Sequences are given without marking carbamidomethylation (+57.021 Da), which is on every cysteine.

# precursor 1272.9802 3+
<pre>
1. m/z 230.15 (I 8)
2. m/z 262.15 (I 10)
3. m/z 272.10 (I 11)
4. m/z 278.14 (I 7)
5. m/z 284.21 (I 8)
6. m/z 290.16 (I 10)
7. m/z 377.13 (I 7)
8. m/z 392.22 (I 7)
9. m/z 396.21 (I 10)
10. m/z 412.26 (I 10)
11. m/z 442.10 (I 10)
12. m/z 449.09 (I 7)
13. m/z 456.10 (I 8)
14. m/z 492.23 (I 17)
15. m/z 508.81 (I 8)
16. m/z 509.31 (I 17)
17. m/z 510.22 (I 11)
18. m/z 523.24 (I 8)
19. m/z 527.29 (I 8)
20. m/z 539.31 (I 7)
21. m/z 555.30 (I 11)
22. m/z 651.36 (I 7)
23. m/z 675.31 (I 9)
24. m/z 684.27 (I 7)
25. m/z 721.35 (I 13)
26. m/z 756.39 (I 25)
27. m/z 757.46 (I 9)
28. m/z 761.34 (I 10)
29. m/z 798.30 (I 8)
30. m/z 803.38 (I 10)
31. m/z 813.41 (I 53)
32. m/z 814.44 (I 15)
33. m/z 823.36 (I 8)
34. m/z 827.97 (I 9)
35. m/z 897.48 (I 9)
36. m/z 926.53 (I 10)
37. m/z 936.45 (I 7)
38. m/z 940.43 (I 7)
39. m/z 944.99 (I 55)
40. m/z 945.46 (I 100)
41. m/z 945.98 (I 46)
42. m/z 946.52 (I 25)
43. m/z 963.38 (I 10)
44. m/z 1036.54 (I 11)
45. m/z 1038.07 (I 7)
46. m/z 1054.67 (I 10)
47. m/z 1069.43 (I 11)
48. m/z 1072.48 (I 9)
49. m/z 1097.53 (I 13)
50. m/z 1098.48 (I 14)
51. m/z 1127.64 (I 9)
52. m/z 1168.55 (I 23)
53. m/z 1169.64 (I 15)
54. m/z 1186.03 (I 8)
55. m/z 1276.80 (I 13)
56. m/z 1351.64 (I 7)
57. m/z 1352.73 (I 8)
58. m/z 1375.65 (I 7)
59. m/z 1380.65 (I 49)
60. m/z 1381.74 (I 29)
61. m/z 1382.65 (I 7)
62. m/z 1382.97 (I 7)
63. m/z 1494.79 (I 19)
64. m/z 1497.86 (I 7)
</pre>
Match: LGLAEAPWQKEEEGLYNPPTVNPDNQLGPGQLVSR
Probability correct: 0.90
Other contenders: none found
Modified residues: none | Molecular formula: C169H262N46O55 | Calculated monoisotopic mass: 3815.9119 Da | Matched intensity: 43% | Bonds covered: 11 of 34 | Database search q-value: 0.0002 | Protein: PRC-barrel (Tery_1550, Q115J4) | Position in protein: 177-211 | Organism: Trichodesmium erythraeum
Assignments:
y2: 262.15
b6^2: 278.14
b3: 284.21
a6: 527.29
b6: 555.30
y7: 756.39
y7 isotope: 757.46
y8: 813.41
y8 isotope: 814.44
y9: 926.53
y18^2: 945.46
y10-H2O: 1036.54
y10: 1054.67
y11 or y22^2: 1168.55
b12: 1352.73
y13: 1380.65
y13 isotope: 1381.74
y14: 1494.79

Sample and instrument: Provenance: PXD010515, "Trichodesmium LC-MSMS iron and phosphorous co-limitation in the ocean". The sample was obtained from Trichodesmium erythraeum IMS101. Experimental condition: strain: IMS101. Digestion: trypsin. Tandem mass spectra were obtained on Orbitrap Fusion. Fragment tolerance: 0.5 m/z.